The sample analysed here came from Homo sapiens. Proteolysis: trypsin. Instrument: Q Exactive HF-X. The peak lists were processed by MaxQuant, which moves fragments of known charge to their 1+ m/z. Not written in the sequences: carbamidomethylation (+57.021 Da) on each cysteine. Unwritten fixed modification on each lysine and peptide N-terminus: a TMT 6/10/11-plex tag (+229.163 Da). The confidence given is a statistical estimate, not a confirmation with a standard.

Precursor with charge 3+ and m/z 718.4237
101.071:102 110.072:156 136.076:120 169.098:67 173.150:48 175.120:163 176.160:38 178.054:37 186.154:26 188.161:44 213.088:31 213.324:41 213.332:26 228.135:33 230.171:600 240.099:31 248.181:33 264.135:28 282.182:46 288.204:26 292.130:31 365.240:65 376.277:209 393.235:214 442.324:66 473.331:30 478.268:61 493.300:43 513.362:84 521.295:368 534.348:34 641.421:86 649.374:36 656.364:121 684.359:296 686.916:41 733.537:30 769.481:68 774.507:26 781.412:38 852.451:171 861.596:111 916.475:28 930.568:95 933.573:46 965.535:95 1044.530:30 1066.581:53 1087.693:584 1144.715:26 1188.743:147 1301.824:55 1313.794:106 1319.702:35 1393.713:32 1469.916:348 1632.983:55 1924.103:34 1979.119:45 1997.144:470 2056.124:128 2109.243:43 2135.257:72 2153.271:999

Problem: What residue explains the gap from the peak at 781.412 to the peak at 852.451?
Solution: They sit 71.039 apart, and that matches alanine (A) (residue mass 71.037).

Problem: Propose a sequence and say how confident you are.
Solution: YQYPALTPEQKK
ID confidence: 99%
Runners-up: none in contention

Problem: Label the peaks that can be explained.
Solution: imm(Q) (101.07); imm(Y) (136.08); int PA (169.10); tag ion (230.17); int QY-28 (264.14); int PAL (282.18); int QY (292.13); a1 (365.24); y1 (376.28); b1 (393.24); a2 (493.30); b2 (521.30); a3 (656.36); b3 (684.36); y2 (733.54); b4 (781.41); b5 (852.45); y3 (861.60); b6 (965.54); b7 (1066.58); y5 (1087.69); y6 (1188.74); y7 (1301.82); y9 (1469.92); y10 (1632.98); precursor (2153.27)

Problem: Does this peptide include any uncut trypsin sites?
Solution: 1 altogether: after K11.

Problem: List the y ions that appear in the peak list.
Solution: y1, y2, y3, y5, y6, y7, y9 and y10.

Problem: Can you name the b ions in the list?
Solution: b1, b2, b3, b4, b5, b6 and b7.